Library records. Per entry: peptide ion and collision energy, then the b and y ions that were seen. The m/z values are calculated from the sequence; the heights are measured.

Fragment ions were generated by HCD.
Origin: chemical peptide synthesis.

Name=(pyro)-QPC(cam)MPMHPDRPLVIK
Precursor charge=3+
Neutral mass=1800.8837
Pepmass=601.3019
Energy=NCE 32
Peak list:
147.113 -- 20 (y_1+)
209.092 -- 11 (b_2+)
260.197 -- 10 (y_2+)
363.255 -- 1 (y_6++)
369.123 -- 100 (b_3+)
469.295 -- 13 (y_8++)
500.163 -- 4 (b_4+)
537.825 -- 21 (y_9++)
597.216 -- 2 (b_5+)
603.345 -- 6 (y_10++)
651.871 -- 79 (y_11++)
665.778 -- 1 (b_11++)
717.391 -- 12 (y_12++)
722.320 -- 6 (b_12++)
725.503 -- 3 (y_6+)
771.854 -- 9 (b_13++)
797.407 -- 11 (y_13++)
828.396 -- 2 (b_14++)
865.315 -- 4 (b_7+)
937.583 -- 29 (y_8+)
1074.642 -- 3 (y_9+)
1302.735 -- 1 (y_11+)

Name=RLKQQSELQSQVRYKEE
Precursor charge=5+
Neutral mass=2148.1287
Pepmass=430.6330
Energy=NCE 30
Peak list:
148.060 -- 55 (y_1+)
263.677 -- 3 (b_4++)
270.192 -- 20 (b_2+)
277.103 -- 6 (y_2+)
327.706 -- 6 (b_5++)
371.222 -- 17 (b_6++)
398.287 -- 13 (b_3+)
400.223 -- 3 (b_10+++)
405.198 -- 3 (y_3+)
412.219 -- 13 (y_6++)
435.743 -- 58 (b_7++)
476.248 -- 11 (y_7++)
492.285 -- 29 (b_8++)
519.764 -- 100 (y_8++)
526.346 -- 13 (b_4+)
568.261 -- 4 (y_4+)
583.794 -- 9 (y_9++)
654.405 -- 11 (b_5+)
724.362 -- 12 (y_5+)
823.431 -- 13 (y_6+)
870.479 -- 5 (b_7+)
951.489 -- 3 (y_7+)
1038.521 -- 3 (y_8+)

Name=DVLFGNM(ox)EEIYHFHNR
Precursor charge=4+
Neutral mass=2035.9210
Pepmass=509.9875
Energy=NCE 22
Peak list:
215.103 -- 38 (b_2+)
328.187 -- 10 (b_3+)
355.678 -- 2 (y_5++)
426.221 -- 1 (y_3+)
437.209 -- 5 (y_6++)
464.544 -- 5 (y_10+++)
475.255 -- 2 (b_4+)
493.751 -- 11 (y_7++)
502.558 -- 3 (y_11+++)
521.565 -- 11 (y_12+++)
558.273 -- 15 (y_8++)
570.588 -- 76 (y_13+++)
573.289 -- 3 (y_4+)
608.283 -- 100 (y_14+++)
622.794 -- 20 (y_9++)
646.320 -- 2 (b_6+)
696.312 -- 5 (y_10++)
710.348 -- 1 (y_5+)
753.333 -- 4 (y_11++)
781.844 -- 47 (y_12++)
855.378 -- 6 (y_13++)

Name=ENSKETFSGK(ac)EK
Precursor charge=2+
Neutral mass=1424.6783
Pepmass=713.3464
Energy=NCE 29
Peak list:
147.113 -- 11 (y_1+)
244.093 -- 12 (b_2+)
276.155 -- 15 (y_2+)
331.125 -- 11 (b_3+)
446.261 -- 4 (y_3+)
459.220 -- 6 (b_4+)
503.282 -- 29 (y_4+)
548.288 -- 24 (y_9++)
588.262 -- 14 (b_5+)
590.314 -- 39 (y_5+)
591.804 -- 50 (y_10++)
648.825 -- 43 (y_11++)
689.310 -- 5 (b_6+)
737.383 -- 41 (y_6+)
838.430 -- 88 (y_7+)
967.473 -- 100 (y_8+)
1095.568 -- 21 (y_9+)
1182.600 -- 18 (y_10+)

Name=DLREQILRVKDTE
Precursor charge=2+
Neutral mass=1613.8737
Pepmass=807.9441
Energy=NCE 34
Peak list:
148.060 -- 3 (y_1+)
229.118 -- 4 (b_2+)
249.108 -- 3 (y_2+)
385.219 -- 5 (b_3+)
492.230 -- 5 (y_4+)
512.799 -- 5 (b_8++)
514.262 -- 3 (b_4+)
591.298 -- 1 (y_5+)
626.380 -- 33 (b_10++)
642.321 -- 3 (b_5+)
683.894 -- 56 (b_11++)
693.889 -- 4 (y_11++)
734.418 -- 3 (b_12++)
747.400 -- 4 (y_6+)
750.431 -- 100 (y_12++)
755.405 -- 5 (b_6+)
860.484 -- 3 (y_7+)
868.489 -- 3 (b_7+)
973.568 -- 3 (y_8+)
1101.626 -- 4 (y_9+)
1230.669 -- 4 (y_10+)

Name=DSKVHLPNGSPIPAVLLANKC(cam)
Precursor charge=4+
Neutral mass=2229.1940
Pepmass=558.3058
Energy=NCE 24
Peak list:
179.048 -- 16 (y_1+)
203.066 -- 1 (b_2+)
303.157 -- 9 (y_5++)
307.143 -- 6 (y_2+)
359.699 -- 15 (y_6++)
409.234 -- 4 (y_7++)
421.186 -- 19 (y_3+)
444.752 -- 6 (y_8++)
448.242 -- 11 (b_13+++)
471.921 -- 15 (b_14+++)
492.223 -- 79 (y_4+)
504.944 -- 28 (b_15+++)
518.265 -- 7 (b_10++)
542.638 -- 11 (b_16+++)
566.791 -- 8 (b_11++)
567.289 -- 6 (b_5+)
580.333 -- 4 (b_17+++)
605.308 -- 72 (y_5+)
623.333 -- 62 (b_12++)
671.859 -- 2 (b_13++)
680.373 -- 6 (b_6+)
707.378 -- 85 (b_14++)
718.392 -- 36 (y_6+)
756.912 -- 100 (b_15++)
813.454 -- 32 (b_16++)
817.460 -- 7 (y_7+)
888.497 -- 6 (y_8+)
985.550 -- 3 (y_9+)
1245.659 -- 4 (b_12+)

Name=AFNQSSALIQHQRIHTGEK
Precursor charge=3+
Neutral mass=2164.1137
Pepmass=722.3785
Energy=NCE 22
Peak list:
219.113 -- 16 (b_2+)
333.156 -- 10 (b_3+)
461.214 -- 8 (b_4+)
548.246 -- 8 (b_5+)
553.297 -- 5 (y_9++)
617.326 -- 6 (y_10++)
673.868 -- 7 (y_11++)
730.410 -- 12 (y_12++)
765.929 -- 9 (y_13++)
809.445 -- 52 (y_14++)
852.961 -- 100 (y_15++)
916.990 -- 37 (y_16++)
974.011 -- 73 (y_17++)

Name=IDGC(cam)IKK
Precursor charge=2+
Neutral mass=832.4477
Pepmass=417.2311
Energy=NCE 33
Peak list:
147.113 -- 59 (y_1+)
229.118 -- 11 (b_2+)
275.208 -- 34 (y_2+)
303.176 -- 6 (y_5++)
360.689 -- 18 (y_6++)
388.292 -- 12 (y_3+)
446.170 -- 6 (b_4+)
548.323 -- 6 (y_4+)
605.344 -- 45 (y_5+)
720.371 -- 100 (y_6+)

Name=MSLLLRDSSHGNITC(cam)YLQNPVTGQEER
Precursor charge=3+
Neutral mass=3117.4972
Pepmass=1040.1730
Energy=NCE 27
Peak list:
175.119 -- 8 (y_1+)
304.162 -- 8 (y_2+)
433.204 -- 8 (y_3+)
458.230 -- 5 (y_8++)
561.263 -- 5 (y_4+)
599.306 -- 11 (b_11++)
618.284 -- 21 (y_5+)
656.327 -- 45 (b_12++)
712.869 -- 29 (b_13++)
719.332 -- 29 (y_6+)
763.393 -- 13 (b_14++)
818.400 -- 8 (y_7+)
843.409 -- 29 (b_15++)
915.453 -- 100 (y_8+)
924.940 -- 37 (b_16++)
981.482 -- 34 (b_17++)
1003.524 -- 13 (b_9+)
1029.496 -- 68 (y_9+)
1045.511 -- 37 (b_18++)
1102.533 -- 47 (b_19++)
1140.583 -- 13 (b_10+)
1151.059 -- 3 (b_20++)
1157.555 -- 34 (y_10+)
1197.604 -- 3 (b_11+)
1200.594 -- 8 (b_21++)
1270.639 -- 21 (y_11+)
1311.647 -- 5 (b_12+)
1424.731 -- 5 (b_13+)
1433.702 -- 11 (y_12+)
1593.733 -- 8 (y_13+)
1694.780 -- 11 (y_14+)